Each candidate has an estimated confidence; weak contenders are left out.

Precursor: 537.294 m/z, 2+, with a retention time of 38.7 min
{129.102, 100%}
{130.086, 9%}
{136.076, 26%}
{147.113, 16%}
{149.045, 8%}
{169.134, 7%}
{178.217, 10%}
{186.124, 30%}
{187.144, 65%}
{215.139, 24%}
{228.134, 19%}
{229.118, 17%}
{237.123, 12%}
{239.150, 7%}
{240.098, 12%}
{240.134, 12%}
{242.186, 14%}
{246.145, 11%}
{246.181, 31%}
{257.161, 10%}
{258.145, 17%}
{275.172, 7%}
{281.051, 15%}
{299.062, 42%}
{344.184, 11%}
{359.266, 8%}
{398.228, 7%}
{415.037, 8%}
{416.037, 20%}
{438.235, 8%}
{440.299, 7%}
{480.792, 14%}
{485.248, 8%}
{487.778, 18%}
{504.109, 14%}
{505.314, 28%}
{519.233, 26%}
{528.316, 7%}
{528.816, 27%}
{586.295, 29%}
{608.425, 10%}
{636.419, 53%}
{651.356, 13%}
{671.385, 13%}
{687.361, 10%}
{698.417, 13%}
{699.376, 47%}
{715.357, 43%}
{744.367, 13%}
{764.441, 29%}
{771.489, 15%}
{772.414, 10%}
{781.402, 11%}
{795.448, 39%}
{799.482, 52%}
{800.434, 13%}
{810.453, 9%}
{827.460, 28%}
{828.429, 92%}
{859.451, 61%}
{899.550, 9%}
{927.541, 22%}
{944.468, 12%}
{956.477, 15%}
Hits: {"TLSSIRHM[Oxidation]I": "50%"}
Measured neutral mass: 1072.573 Da
Peaks accounted for: y6 at 772.414 | y7 at 859.451 | b2 at 215.139 | b7 at 795.448 | b7^2+ at 398.228 | a2 at 187.144

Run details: The sample analysed here came from Homo sapiens. The sample: extract: HLA-I bound peptides (immunoprecipitation). Undigested sample; no protease applied. Instrument: Orbitrap Fusion Lumos; fragmentation: HCD.